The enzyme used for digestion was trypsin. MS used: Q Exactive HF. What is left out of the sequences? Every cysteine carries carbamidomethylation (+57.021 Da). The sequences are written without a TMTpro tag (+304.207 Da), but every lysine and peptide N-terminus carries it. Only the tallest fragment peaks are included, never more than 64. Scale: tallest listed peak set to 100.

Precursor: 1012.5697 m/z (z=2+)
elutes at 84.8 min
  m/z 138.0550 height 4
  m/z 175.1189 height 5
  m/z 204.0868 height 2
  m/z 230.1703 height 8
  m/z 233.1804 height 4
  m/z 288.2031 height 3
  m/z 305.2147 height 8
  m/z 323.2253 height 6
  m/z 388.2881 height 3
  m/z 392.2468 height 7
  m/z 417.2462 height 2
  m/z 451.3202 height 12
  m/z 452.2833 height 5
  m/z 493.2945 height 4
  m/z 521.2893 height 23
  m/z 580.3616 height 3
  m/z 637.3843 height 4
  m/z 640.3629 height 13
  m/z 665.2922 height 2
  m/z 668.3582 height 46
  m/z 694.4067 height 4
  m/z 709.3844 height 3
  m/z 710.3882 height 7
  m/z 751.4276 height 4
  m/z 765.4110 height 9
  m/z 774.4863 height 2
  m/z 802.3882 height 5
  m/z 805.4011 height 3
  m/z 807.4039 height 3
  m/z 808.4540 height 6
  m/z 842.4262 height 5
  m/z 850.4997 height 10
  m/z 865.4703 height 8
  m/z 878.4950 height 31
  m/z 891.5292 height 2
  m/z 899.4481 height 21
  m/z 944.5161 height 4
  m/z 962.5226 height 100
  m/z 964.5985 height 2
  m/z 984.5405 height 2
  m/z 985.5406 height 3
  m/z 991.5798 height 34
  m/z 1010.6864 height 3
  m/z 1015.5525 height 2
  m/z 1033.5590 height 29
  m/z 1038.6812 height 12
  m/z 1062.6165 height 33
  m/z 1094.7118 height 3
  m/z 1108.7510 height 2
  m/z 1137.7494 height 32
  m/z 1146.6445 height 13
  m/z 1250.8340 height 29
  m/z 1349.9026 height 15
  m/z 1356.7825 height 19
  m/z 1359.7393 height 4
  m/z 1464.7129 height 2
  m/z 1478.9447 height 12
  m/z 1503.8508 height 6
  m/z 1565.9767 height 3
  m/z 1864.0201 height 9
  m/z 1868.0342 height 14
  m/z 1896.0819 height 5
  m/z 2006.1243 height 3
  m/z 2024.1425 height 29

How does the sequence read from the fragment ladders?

The precursor ion at m/z 1012.5697 carries charge 2+, so its neutral mass is 2023.125 Da.

Beginning at water plus a proton (19.018), read the y ions from the C-terminus:
y1 451.3202: +432.3024 = K(+304.21)
y2 580.3616: +129.0414 = E
y3 637.3843: +57.0227 = G
y4 694.4067: +57.0224 = G
y5 751.4276: +57.0209 = G
y6 808.4540: +57.0264 = G
y7 865.4703: +57.0163 = G
y8 962.5226: +97.0523 = P
y9 1033.5590: +71.0364 = A
y10 1146.6445: +113.0855 = L/I
y12 1356.7825: +210.1380 = possibly L/I + P
y13 1503.8508: +147.0683 = F
From the final y ion to the full peptide (MH+): 520.28 = possibly D + T, or E + S, after taking off the terminal +304.21

b series (read from the N-terminus; start 1.007, a proton):
b1 392.2468: +391.2395 = S with the terminal +304.21
b2 521.2893: +129.0425 = E
b3 668.3582: +147.0689 = F
b4 765.4110: +97.0528 = P
b5 878.4950: +113.0840 = L/I
b6 991.5798: +113.0848 = L/I
b7 1062.6165: +71.0367 = A

The peptide assignment is SEFPILAPGGGGGEK, for which the calculated mass is 2023.124 Da. The mass differences alone cannot distinguish L from I.

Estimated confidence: 99%
Peak identities: intact tag at 305.2147 | b(1)+ at 392.2468 | y(1)+ at 451.3202 | a(2)+ at 493.2945 | b(2)+ at 521.2893 | y(2)+ at 580.3616 | y(3)+ at 637.3843 | a(3)+ at 640.3629 | b(3)+ at 668.3582 | y(4)+ at 694.4067 | y(5)+ at 751.4276 | b(4)+ at 765.4110 | y(6)+ at 808.4540 | a(5)+ at 850.4997 | y(7)+ at 865.4703 | b(5)+ at 878.4950 | y(8)-H2O+ at 944.5161 | y(8)+ at 962.5226 | b(6)+ at 991.5798 | y(9)-H2O+ at 1015.5525 | y(9)+ at 1033.5590 | b(7)+ at 1062.6165 | y(10)+ at 1146.6445 | y(12)+ at 1356.7825 | y(13)+ at 1503.8508 | parent+ at 2024.1425